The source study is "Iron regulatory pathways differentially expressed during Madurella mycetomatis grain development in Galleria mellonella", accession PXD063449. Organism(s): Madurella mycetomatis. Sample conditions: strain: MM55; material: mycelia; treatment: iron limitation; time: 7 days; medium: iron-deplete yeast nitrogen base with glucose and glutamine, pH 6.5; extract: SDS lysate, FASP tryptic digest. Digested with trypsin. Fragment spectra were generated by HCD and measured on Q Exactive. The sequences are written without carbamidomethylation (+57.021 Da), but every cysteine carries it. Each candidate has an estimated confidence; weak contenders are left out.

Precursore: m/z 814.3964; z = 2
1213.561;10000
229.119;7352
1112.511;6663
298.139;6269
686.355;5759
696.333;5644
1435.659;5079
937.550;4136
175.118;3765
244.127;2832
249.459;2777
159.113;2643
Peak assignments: 175.118 y1 +R; 696.333 y5; 1112.511 y9; 1213.561 y10 +T; 229.119 b2 +ID; 298.139 b3-H2O; 1435.659 b13-H2O; 244.127 internal KD
Assignment: IDSVTSTLDDYKDR (0.90)
Calculated mass: 1626.7737 Da
Error: +2.8 ppm
Share of listed intensity explained: 76%
Bonds covered: 5 of 13
Protein: Importin subunit beta-3 (MMYC01_207965, A0A175VUR9)
Protein positions: 798-811
Taxon: Madurella mycetomatis
Cleavage: one end was not made by the enzyme